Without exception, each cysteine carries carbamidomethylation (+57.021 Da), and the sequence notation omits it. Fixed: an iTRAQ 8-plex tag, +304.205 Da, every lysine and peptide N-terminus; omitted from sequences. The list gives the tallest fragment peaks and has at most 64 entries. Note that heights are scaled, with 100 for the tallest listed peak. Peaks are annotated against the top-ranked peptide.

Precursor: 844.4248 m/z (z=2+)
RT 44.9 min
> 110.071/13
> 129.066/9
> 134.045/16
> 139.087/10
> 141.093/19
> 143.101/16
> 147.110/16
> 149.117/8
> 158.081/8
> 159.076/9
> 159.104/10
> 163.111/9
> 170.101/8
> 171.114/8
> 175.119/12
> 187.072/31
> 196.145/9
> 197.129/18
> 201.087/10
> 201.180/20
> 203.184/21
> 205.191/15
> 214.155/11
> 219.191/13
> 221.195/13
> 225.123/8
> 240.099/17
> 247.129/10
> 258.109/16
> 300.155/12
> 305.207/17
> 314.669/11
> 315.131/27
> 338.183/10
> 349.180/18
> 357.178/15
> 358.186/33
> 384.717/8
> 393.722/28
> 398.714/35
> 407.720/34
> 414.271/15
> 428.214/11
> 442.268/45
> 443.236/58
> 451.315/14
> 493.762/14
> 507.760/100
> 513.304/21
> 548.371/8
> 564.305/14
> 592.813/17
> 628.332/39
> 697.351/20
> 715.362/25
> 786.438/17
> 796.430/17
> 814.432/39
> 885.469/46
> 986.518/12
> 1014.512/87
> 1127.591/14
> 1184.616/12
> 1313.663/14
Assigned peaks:
| m/z | ion |
|---|---|
| 110.071 | immonium H |
| 134.045 | y(1)+ |
| 159.076 | int(AD-CO) |
| 171.114 | int(VA) |
| 187.072 | int(AD) |
| 201.087 | int(AE) |
| 240.099 | int(EQ-H2O) |
| 247.129 | y(2)+ |
| 258.109 | int(EQ) |
| 300.155 | int(VAE) |
| 315.131 | int(GEQ) |
| 357.178 | y(3)-H2O+ |
| 414.271 | a(1)+ |
| 428.214 | int(LGEQ) |
| 442.268 | b(1)+ |
| 443.236 | b(6)++ |
| 507.760 | b(7)++ |
| 513.304 | b(2)+ |
| 564.305 | b(8)++ |
| 592.813 | b(9)++ |
| 628.332 | b(3)+ |
| 697.351 | b(4)-H2O+ |
| 715.362 | b(4)+ |
| 786.438 | a(5)+ |
| 796.430 | b(5)-H2O+ |
| 814.432 | b(5)+ |
| 885.469 | b(6)+ |
| 986.518 | a(7)+ |
| 1014.512 | b(7)+ |
| 1127.591 | b(8)+ |
| 1184.616 | b(9)+ |
| 1313.663 | b(10)+ |
Peptide matches:
  HADSVAELGEQID (confidence 99%)
Molecular formula: C64[13C]7H114N19[15N]O27 | Theoretical neutral mass: 1686.8367 Da | Error: -1.0 ppm | Matched intensity: 63% | Backbone bonds with an ion: 12 of 12 | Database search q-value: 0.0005 | Measured neutral mass: 1686.835 Da | Specificity: one end was not made by the enzyme

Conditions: The sample material stems from Sus scrofa domesticus. The sample: run type: fraction series; strain: Duroc x Landrace x Large White crossbred; material: longissimus dorsi skeletal muscle; multiplexed diets: control (1.31% lysine), lysine deficiency (0.83% lysine), lysine rescue, pooled reference; fraction: 10. For digestion, trypsin was used. Spectra were acquired by HCD fragmentation; the instrument was Orbitrap Fusion.